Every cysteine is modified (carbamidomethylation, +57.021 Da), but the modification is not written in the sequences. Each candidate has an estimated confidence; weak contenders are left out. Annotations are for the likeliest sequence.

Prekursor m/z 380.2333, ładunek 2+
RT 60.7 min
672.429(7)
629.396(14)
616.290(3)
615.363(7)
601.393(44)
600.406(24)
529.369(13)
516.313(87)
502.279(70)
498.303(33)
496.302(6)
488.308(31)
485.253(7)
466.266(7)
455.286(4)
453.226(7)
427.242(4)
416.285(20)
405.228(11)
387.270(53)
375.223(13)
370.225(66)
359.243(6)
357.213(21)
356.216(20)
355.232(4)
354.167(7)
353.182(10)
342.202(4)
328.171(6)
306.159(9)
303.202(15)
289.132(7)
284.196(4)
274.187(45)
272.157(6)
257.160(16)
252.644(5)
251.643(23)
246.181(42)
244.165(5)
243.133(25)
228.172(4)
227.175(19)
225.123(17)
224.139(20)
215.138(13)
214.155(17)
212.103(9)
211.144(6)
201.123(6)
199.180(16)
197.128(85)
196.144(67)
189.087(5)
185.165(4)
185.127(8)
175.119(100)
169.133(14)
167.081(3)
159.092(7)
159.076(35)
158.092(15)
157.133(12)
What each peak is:
- 159.076: b2
- 228.172: y2-H2O
- 244.165: a3
- 246.181: y2
- 272.157: b3
- 357.213: y3-H2O
- 375.223: y3
- 488.308: y4
- 601.393: y5
- 672.429: y6
Putative IDs:
1. SALLEVK: high, 98%
Modifications: none; Monoisotopic mass: 758.4538 Da; Precursor mass error: -2.3 ppm; Bond coverage: 5 of 6; Protein's organism: Ruegeria pomeroyi; Precursor neutral mass: 758.452 Da

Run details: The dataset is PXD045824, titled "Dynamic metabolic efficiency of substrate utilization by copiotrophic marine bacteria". The study's record names Alteromonas macleodii and Ruegeria pomeroyi DSS-3. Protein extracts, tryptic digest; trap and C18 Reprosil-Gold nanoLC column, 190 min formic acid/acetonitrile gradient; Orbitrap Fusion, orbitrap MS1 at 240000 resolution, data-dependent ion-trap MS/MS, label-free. Recorded for this sample: strain: DSS-3; material: cells; medium: acetate. Protease: trypsin. Acquired on Orbitrap Fusion.